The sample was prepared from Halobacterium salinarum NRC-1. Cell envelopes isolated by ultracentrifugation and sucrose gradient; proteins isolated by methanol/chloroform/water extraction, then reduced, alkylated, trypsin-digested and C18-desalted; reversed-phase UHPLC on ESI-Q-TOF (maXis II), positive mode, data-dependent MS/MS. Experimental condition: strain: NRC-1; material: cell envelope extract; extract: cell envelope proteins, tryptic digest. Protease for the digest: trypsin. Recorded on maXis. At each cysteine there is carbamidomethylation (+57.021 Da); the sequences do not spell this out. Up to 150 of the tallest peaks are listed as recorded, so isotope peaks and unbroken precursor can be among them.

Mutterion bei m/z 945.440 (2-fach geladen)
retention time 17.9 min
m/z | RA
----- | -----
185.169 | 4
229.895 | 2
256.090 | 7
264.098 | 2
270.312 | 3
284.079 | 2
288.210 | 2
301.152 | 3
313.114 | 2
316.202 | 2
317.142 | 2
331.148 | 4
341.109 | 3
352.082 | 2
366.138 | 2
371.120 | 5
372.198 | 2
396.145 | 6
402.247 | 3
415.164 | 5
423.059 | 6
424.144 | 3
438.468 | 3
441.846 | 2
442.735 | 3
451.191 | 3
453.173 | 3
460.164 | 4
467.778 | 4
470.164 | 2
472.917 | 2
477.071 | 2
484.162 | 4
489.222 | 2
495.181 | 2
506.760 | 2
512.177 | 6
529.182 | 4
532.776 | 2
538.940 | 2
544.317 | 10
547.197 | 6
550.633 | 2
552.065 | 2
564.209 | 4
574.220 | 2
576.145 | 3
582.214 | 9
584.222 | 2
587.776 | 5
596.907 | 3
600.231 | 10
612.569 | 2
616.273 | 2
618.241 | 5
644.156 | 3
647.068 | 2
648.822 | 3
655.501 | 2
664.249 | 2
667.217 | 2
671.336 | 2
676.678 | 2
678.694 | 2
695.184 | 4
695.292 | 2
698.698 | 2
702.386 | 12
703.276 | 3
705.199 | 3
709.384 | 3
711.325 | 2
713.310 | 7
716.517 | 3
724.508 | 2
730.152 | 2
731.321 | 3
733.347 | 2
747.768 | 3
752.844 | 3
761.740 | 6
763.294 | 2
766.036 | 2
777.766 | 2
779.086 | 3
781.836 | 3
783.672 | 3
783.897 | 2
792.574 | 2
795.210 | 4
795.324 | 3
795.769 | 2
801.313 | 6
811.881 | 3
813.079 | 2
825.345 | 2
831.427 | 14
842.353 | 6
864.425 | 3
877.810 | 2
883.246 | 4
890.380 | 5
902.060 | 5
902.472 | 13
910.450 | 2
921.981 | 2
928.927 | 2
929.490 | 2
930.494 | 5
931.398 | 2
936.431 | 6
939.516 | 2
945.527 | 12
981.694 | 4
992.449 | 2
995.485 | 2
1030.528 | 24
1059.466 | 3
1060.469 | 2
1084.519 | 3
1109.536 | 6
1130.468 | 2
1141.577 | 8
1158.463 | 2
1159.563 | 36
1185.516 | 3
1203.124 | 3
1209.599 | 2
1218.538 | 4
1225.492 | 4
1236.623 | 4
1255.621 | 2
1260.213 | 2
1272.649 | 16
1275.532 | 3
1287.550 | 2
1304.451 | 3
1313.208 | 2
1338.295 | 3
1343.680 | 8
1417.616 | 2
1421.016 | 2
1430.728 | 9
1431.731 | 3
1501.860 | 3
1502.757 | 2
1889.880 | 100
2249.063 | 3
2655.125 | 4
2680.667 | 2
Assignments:
402.247 → y3+ +NLR
544.317 → y5+ +AA
702.386 → y7+ +SA
831.427 → y8+ +E
902.472 → y9+ +A
1030.528 → y10+ +Q
1159.563 → y11+ +E
1272.649 → y12+ +I
1343.680 → y13+ +A
1430.728 → y14+ +S
460.164 → b5+
547.197 → b6+ +S
618.241 → b7+ +A
731.321 → b8+ +I
1059.466 → b11+ +EQA
1275.532 → b13+ +ES
1417.616 → b15+ +AA
442.735 → y9-H2O++
506.760 → y10-H2O++
1141.577 → y11-H2O+
1255.621 → y12-NH3+
371.120 → b4-H2O+
529.182 → b6-H2O+
600.231 → b7-H2O+
713.310 → b8-H2O+
842.353 → b9-H2O+
936.431 → parent-H2O++
1889.880 → parent+
301.152 → SAAA internal
317.142 → SASA internal
1060.469 → b11+ 13C
1431.731 → y14+ 13C
Leading candidate: EGDSASAIEQAESAAANLR [confident]
Modifications: none | Share of listed intensity explained: 49% | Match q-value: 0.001 | Taxon: Halobacterium salinarum | Precursor neutral mass: 1888.865 Da | Stretches of unproven order: E1-A5, N17-R19